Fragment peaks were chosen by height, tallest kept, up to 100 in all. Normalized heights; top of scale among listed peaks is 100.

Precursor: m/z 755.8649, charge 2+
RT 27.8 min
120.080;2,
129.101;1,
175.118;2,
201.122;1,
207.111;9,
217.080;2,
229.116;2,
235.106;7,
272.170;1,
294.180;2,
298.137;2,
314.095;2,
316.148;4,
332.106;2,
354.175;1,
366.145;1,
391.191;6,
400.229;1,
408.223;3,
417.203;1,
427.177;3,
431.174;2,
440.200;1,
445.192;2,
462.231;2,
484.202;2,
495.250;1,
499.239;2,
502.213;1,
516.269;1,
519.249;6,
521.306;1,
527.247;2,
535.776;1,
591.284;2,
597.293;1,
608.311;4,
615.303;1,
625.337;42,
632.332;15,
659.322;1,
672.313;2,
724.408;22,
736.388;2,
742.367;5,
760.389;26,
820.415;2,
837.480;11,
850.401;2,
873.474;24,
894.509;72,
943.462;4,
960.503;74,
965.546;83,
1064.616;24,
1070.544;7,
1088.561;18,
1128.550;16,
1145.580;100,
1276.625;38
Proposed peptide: SFMGQSLQLQSER (secure)
Mods: none
Mass error: -6.2 ppm
Cleavages seen: 10 of 12
Protein: PCI domain-containing protein (PPAR00522_LOCUS13665, A0A7S0YIT4)
Residues: 360-372
Observed mass: 1509.715 Da
Stretches of unproven order: S1-F2, S11-E12
Fragment annotation: 1145.58 y10, 960.50 y8, 1276.63 y11, 760.39 y6, 873.47 y7, 1088.56 y9, 1128.55 y10-NH3, 632.33 y5, 207.11 a2, 1070.54 y9-H2O, 235.11 b2, 519.25 y4, 391.19 y3, 175.12 y1, 120.08 immonium F, 217.08 int. SE, 366.15 b3, 535.78 y9-H2O²⁺, 615.30 y5-NH3, 201.12 int. SL

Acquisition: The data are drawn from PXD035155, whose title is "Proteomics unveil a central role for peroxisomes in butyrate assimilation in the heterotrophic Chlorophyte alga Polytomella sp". Sample species: Polytomella sp. SAG 198.80. The sample: strain: SAG 198.80; material: cells; medium: HAP medium with acetate (1 gC/L); time: exponential growth phase. Protease used: trypsin. Acquisition was done on Q Exactive HF.